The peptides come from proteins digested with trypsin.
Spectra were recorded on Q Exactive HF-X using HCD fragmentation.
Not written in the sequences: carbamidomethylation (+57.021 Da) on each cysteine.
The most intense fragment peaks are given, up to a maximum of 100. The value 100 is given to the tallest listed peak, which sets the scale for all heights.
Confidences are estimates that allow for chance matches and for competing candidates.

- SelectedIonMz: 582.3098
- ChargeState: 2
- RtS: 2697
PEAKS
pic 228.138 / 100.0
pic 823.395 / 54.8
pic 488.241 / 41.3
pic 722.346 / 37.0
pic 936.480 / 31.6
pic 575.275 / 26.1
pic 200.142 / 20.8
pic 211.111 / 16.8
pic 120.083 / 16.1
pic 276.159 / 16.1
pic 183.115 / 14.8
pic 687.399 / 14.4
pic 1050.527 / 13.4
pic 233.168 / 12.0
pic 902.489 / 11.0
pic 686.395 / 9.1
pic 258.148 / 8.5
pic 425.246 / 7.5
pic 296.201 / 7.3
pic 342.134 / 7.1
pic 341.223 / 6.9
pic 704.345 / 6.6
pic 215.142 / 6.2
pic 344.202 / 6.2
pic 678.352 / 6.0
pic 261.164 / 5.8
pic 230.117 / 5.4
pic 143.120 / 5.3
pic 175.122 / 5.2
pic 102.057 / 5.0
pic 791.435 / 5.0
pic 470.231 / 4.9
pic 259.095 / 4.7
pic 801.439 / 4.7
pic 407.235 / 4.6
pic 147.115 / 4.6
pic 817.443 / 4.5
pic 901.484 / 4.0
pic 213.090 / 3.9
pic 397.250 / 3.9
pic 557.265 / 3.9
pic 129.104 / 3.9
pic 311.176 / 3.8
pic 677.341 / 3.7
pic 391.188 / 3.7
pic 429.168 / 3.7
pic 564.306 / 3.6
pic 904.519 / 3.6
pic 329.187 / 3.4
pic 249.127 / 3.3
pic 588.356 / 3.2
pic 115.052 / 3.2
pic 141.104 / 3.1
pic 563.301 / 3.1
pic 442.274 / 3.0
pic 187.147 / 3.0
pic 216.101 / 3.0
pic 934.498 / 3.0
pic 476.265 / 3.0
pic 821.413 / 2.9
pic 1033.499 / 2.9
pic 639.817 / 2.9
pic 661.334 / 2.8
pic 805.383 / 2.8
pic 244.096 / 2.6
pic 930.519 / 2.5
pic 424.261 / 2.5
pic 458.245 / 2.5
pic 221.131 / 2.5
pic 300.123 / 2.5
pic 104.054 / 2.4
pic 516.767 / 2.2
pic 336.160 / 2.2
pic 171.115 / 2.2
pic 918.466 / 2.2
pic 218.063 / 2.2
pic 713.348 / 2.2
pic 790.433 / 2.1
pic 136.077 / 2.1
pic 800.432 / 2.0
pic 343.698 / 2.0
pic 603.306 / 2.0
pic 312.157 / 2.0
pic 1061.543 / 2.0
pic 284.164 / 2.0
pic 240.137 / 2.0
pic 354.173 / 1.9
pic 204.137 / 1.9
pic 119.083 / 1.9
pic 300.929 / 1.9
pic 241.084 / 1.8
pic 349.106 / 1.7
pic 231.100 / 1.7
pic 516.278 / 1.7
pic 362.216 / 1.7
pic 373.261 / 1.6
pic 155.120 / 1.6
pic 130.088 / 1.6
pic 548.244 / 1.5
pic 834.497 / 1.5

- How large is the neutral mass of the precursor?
  The neutral mass is 1162.605 Da, from (m/z − 1.00728) × 2.

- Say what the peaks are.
  147.115,y1 +K
276.159,y2 +E
391.188,y3 +D
488.241,y4 +P
575.275,y5 +S
722.346,y6 +F
823.395,y7 +T
936.480,y8 +I
1050.527,y9 +N
228.138,b2 +IN
341.223,b3 +I
442.274,b4 +T
129.104,y1-H2O
130.088,y1-NH3
258.148,y2-H2O
470.231,y4-H2O
557.265,y5-H2O
805.383,y7-H2O
918.466,y8-H2O
1033.499,y9-NH3
211.111,b2-NH3
424.261,b4-H2O
425.246,b4-NH3
200.142,a2
187.147,internal-IT-CO
213.090,internal-PD
215.142,internal-IT
221.131,internal-TF-CO
249.127,internal-TF
300.123,internal-SPD
311.176,internal-NIT-H2O
329.187,internal-NIT
336.160,internal-TFS
342.134,internal-PDE
429.168,internal-SPDE
102.057,imm E
120.083,imm F

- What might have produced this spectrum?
  INITFSPDEK, probability 99%

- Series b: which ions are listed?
  b2, b3 and b4.